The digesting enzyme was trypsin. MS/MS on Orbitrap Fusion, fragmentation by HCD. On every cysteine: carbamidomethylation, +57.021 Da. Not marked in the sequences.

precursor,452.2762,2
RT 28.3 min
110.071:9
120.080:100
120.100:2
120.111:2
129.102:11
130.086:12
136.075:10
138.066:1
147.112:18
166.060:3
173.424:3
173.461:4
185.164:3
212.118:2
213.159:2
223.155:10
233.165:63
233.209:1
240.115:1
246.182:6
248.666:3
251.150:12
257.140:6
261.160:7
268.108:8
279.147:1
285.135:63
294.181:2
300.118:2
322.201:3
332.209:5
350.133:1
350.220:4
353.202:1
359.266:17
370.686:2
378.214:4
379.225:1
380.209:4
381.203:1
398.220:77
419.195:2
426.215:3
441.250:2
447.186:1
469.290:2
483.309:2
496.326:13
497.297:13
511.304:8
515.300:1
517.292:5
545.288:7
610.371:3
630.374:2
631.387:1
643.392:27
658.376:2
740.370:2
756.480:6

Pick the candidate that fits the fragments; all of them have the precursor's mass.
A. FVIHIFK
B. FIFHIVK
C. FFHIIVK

(B)
Match counts for b and y ions: 5 for A, 12 for B and 7 for C.

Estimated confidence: confident
Explained peaks: 147.112 is y(1), 246.182 is y(2), 359.266 is y(3), 496.326 is y(4), 248.666 is y(4) 2+, 643.392 is y(5), 322.201 is y(5) 2+, 756.480 is y(6), 261.160 is b(2), 545.288 is b(4), 658.376 is b(5), 379.225 is b(6) 2+, 129.102 is y(1)-H2O, 130.086 is y(1)-NH3, 233.165 is a(2), 517.292 is a(4), 630.374 is a(5), 185.164 is internal-IV-CO, 213.159 is internal-IV, 223.155 is internal-HI-CO, 251.150 is internal-HI, 257.140 is internal-FH-CO, 285.135 is internal-FH, 350.220 is internal-HIV, 398.220 is internal-IFH, 511.304 is internal-IFHI, 110.071 is imm. H, 120.080 is imm. F